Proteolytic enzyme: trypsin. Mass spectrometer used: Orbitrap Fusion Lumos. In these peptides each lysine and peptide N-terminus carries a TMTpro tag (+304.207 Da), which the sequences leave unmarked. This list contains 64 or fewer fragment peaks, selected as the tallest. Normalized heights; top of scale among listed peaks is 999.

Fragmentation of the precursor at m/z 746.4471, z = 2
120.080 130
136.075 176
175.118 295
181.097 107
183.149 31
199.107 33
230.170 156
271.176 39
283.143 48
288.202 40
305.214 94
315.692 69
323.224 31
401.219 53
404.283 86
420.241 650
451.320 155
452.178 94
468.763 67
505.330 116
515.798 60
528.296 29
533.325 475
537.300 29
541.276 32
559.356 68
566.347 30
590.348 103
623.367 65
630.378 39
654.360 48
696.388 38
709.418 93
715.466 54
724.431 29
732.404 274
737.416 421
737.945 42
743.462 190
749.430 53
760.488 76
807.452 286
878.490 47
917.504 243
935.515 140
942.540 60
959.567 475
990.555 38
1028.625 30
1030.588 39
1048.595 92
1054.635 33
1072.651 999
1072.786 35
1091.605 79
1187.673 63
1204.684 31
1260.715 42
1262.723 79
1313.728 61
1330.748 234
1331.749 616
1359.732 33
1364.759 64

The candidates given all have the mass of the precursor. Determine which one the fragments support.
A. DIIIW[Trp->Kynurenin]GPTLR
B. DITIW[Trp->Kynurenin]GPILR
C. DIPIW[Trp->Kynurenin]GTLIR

DIPIW[Trp->Kynurenin]GTLIR (C). Ion matches (b and y): 7 for A, 8 for B and 13 for C.

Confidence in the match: good
Identified fragments: y9 1072.651; b1 420.241; y8 959.567; b2 533.325; y1 175.118; y6-17 732.404; b4 743.462; a2 505.330; intact tag 305.214; b7 1091.605; y5 559.356; y8-17 942.540; a4 715.466; internal-PIW[Trp->Kynurenin] 401.219; y6 749.430; y2 288.202; y2-17 271.176; b3 630.378; b6 990.555; y9-18 1054.635; b8 1204.684